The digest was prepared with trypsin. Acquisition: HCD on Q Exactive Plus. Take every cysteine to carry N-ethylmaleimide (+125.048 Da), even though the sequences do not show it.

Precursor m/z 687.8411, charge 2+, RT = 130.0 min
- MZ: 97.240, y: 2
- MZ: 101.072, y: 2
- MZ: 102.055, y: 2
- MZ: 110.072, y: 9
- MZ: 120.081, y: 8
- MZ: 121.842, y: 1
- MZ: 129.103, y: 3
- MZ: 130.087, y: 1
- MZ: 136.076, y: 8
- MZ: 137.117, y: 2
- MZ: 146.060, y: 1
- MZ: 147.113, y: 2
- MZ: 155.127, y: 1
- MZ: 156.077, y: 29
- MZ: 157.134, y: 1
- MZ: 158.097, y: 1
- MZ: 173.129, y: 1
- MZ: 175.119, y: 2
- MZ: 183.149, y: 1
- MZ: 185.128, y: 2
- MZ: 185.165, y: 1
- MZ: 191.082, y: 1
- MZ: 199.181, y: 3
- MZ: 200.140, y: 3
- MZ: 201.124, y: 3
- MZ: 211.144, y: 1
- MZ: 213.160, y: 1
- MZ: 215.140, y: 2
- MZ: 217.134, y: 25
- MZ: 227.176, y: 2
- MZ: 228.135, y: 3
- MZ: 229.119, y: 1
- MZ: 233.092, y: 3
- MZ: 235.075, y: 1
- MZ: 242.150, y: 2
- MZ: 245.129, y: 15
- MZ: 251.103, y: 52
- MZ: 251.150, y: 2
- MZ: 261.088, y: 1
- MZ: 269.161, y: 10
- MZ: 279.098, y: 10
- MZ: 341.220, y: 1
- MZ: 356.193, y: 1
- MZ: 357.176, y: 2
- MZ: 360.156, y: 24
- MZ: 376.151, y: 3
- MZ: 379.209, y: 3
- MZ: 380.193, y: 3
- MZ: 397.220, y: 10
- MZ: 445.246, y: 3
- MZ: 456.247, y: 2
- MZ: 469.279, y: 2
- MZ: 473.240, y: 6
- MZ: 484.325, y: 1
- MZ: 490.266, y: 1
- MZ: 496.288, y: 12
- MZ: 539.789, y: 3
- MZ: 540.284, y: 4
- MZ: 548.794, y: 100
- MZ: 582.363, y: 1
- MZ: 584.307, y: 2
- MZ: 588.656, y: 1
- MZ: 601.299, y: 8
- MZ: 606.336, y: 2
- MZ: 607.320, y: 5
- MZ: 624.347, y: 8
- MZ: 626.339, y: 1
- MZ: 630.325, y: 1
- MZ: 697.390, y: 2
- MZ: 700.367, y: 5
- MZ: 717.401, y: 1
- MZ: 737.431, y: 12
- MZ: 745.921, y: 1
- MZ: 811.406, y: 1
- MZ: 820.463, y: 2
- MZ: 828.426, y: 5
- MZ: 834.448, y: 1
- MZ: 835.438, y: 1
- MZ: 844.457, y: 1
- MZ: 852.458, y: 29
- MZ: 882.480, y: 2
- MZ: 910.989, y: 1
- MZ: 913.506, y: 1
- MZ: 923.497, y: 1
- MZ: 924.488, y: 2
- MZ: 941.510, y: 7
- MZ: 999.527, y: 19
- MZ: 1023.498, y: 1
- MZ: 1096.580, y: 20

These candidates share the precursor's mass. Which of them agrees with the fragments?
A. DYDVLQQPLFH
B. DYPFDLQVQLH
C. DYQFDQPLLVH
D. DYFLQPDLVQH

B, that is, DYPFDLQVQLH.

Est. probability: 0.99
Matched peaks: 156.08 y1, 269.16 y2, 397.22 y3, 496.29 y4, 624.35 y5, 737.43 y6, 852.46 y7, 999.53 y8, 1096.58 y9, 548.79 y9++, 630.33 y10++, 279.10 b2, 376.15 b3, 251.15 y2-H2O, 379.21 y3-H2O, 380.19 y3-NH3, 607.32 y5-NH3, 834.45 y7-H2O, 835.44 y7-NH3, 539.79 y9-H2O++, 540.28 y9-NH3++, 261.09 b2-H2O, 251.10 a2, 200.14 QV-CO internal, 201.12 DL-CO internal, 217.13 PF-CO internal, 228.14 QV internal, 229.12 DL internal, 242.15 LQ internal, 245.13 PF internal, 341.22 LQV internal, 356.19 QVQ internal, 357.18 DLQ internal, 360.16 PFD internal, 456.25 DLQV internal, 469.28 LQVQ internal, 473.24 PFDL internal, 601.30 PFDLQ internal, 700.37 PFDLQV internal, 101.07 imm. Q, 110.07 imm. H, 120.08 imm. F, 136.08 imm. Y